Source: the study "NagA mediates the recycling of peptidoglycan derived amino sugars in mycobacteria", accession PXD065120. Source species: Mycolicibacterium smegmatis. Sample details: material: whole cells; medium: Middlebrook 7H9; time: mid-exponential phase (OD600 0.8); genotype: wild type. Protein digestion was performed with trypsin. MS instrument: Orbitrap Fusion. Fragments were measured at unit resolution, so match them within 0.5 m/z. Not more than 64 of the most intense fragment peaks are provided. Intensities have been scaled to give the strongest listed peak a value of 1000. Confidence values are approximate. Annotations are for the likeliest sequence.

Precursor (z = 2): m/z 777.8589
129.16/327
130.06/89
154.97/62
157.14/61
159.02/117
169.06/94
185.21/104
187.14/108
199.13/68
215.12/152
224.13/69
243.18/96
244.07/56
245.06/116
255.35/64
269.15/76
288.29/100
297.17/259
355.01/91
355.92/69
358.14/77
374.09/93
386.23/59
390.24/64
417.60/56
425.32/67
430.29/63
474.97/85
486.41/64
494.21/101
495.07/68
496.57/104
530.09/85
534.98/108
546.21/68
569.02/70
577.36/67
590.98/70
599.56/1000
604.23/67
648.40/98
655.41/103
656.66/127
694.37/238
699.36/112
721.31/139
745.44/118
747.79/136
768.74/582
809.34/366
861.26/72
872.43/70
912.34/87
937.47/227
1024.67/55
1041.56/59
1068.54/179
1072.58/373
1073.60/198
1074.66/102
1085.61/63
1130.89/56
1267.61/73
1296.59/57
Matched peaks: 288.29 y2 +LR | 694.37 y6 | 809.34 y7 +D | 937.47 y8 +K | 1068.54 y9 +M | 534.98 y9^2 | 599.56 y10^2 +E | 656.66 y11^2 +D | 721.31 y12^2 +E | 243.18 b2 +IE | 358.14 b3 +D | 861.26 b7 | 1267.61 b11 | 157.14 y1-18 | 215.12 a2 | 768.74 precursor-18^2
Interpretation: IEDEMKDGGYELR, confident, 99%
Formula: C65H103N17O25S
Monoisotopic mass: 1553.7032 Da
Precursor error: +0.0 ppm
Matched intensity: 43%
Bond coverage: 8 of 12
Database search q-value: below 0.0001
Protein: Heat shock protein hspX (hspX, I7FFV0)